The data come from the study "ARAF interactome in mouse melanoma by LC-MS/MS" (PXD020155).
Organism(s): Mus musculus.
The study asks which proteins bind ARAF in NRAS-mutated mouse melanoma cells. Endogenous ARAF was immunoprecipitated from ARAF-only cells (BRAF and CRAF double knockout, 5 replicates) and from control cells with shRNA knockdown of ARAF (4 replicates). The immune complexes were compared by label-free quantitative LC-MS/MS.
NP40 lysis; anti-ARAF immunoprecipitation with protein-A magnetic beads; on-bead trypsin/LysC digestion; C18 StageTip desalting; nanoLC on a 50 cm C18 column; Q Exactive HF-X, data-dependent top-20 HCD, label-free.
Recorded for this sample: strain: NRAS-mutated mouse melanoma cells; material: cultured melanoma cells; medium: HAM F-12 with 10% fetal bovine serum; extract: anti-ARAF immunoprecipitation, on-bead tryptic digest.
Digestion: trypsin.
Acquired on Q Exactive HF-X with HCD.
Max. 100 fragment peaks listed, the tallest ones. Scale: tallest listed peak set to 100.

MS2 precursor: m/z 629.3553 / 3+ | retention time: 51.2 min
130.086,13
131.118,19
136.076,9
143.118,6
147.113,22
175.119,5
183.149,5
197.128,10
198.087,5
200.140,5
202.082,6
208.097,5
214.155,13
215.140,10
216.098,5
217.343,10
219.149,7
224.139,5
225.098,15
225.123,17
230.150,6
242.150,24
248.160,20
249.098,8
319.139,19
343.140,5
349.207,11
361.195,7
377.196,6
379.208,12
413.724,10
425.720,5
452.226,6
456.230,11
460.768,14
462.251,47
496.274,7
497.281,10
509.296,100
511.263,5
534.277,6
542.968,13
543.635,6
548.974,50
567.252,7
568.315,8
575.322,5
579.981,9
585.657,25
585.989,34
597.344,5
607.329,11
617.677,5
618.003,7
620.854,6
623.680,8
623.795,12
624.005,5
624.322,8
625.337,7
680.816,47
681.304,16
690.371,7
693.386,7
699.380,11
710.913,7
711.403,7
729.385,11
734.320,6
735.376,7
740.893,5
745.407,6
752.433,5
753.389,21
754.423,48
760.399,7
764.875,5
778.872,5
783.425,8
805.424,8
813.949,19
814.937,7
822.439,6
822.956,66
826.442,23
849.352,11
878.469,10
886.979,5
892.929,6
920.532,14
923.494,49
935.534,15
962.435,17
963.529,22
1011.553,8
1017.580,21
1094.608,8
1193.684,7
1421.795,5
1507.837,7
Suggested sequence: IQHSNIVTLREVFTTK (confidence 0.99)
Mods: none; Chemical formula: C84H140N24O25; Calculated mass: 1885.0421 Da; Explained intensity: 31%; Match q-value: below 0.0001; Protein: PAN2-PAN3 deadenylation complex subunit Pan3 (Pan3, Q640Q5); Residues: 543-558; Taxon: Mus musculus; Observed mass: 1885.044 Da
Assignments:
130.09 → y1-NH3
147.11 → y1
214.16 → a2
224.14 → b2-H2O
225.12 → b2-NH3
230.15 → y2-H2O
242.15 → b2
248.16 → y2
349.21 → y3
361.20 → b3-H2O
379.21 → b3
452.23 → internal-HSNI
496.27 → y4
497.28 → y8++
548.97 → y14+++
597.34 → y10++
623.68 → parent-NH3+++
710.91 → y12++
754.42 → y13++
813.95 → y14-H2O++
822.96 → y14++
878.47 → y15-NH3++
886.98 → y15++
1094.61 → y9
1193.68 → y10
1507.84 → y13
Probable second peptide in the scan: ELPREQPLPPGPIGTER [z=3] - y1 175.12, y7 729.39, b6 753.39, y8 826.44, y9 923.49